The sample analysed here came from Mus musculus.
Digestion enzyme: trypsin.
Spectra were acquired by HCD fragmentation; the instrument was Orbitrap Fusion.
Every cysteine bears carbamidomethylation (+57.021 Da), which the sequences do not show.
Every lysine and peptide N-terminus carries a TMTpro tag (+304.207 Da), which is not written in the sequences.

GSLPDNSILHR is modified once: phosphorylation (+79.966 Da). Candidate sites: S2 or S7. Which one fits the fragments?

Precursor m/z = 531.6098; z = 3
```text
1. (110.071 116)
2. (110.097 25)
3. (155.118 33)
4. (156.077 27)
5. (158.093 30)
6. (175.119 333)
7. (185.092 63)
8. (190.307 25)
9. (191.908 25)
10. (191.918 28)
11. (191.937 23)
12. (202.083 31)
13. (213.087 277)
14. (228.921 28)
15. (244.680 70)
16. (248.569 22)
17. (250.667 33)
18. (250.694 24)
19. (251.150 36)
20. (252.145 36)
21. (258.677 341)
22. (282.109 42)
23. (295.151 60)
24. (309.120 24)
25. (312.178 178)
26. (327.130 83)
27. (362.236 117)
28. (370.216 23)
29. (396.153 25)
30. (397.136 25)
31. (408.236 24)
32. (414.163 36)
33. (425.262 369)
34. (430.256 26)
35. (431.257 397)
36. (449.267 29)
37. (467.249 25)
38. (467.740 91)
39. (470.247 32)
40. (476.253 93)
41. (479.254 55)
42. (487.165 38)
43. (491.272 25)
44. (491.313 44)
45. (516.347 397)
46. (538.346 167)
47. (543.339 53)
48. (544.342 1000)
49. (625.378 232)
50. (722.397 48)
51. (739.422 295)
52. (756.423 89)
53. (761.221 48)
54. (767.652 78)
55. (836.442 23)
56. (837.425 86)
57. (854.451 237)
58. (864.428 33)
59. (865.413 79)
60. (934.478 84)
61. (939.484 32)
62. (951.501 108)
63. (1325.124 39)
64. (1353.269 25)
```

The ions y5+ at 625.378, y6+ at 739.422 and y7+ at 854.451 fit S2 and not S7. The modification lies on S2, hence GS[Phospho]LPDNSILHR.

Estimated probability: 99%
Assignments:
m/z 110.07: Imm-H
m/z 158.09: y1-NH3+
m/z 175.12: y1+
m/z 185.09: int. PD-CO
m/z 202.08: int. NS
m/z 213.09: int. PD
m/z 251.15: int. LH
m/z 295.15: y2-NH3+
m/z 312.18: y2+
m/z 327.13: int. PDN
m/z 362.24: b1+
m/z 370.22: y6++
m/z 408.24: y3-NH3+
m/z 414.16: int. PDNS
m/z 425.26: y3+
m/z 431.26: b2-H3PO4+
m/z 467.25: y8-H2O++
m/z 467.74: y8-NH3++
m/z 476.25: y8++
m/z 538.35: y4+
m/z 544.34: b3-H3PO4+
m/z 625.38: y5+
m/z 722.40: y6-NH3+
m/z 739.42: y6+
m/z 756.42: b5-H3PO4+
m/z 836.44: y7-H2O+
m/z 837.43: y7-NH3+
m/z 854.45: y7+
m/z 934.48: y8-NH3+
m/z 951.50: y8+